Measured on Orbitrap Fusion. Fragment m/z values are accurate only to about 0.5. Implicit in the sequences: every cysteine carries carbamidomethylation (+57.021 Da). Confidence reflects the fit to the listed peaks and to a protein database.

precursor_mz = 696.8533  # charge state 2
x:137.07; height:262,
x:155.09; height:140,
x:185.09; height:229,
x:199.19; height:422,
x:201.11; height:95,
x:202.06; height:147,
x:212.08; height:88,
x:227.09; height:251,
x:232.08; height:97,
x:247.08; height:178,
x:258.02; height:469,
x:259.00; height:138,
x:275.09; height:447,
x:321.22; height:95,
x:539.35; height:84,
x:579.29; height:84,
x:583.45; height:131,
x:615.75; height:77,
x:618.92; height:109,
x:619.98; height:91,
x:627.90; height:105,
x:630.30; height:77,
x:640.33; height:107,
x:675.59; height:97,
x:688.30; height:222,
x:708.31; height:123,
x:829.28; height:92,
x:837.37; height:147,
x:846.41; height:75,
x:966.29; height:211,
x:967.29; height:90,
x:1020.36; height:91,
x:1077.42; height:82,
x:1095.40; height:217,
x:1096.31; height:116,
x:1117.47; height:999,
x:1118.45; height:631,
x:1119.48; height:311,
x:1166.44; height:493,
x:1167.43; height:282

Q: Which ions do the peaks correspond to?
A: 185.09 [y1 +R[Label:13C(6)15N(4)]]; 321.22 [y2 +K[Label:13C(6)15N(2)]]; 579.29 [y4 +EE]; 708.31 [y5 +E]; 837.37 [y6 +E]; 966.29 [y7 +E]; 1095.40 [y8 +E]; 1166.44 [y9 +A]; 640.33 [y10^2+ +L]; 227.09 [b2 +LL]; 1077.42 [y8-18]; 539.35 [y8-18^2+]; 199.19 [a2]; 967.29 [y7 M+1]; 1096.31 [y8 M+1]; 1167.43 [y9 M+1]

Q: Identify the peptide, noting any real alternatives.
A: LLAEEEEEEK[Label:13C(6)15N(2)]R[Label:13C(6)15N(4)]
Probability correct: 99%

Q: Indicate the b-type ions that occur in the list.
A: b2.

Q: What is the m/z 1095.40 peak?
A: Peak at m/z 1095.40, assigned y8: the last 8 residues (EEEEEEKR), charge 1+.

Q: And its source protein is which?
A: E3 ubiquitin-protein ligase RNF168 (RNF168, Q8IYW5), residues 149 to 159.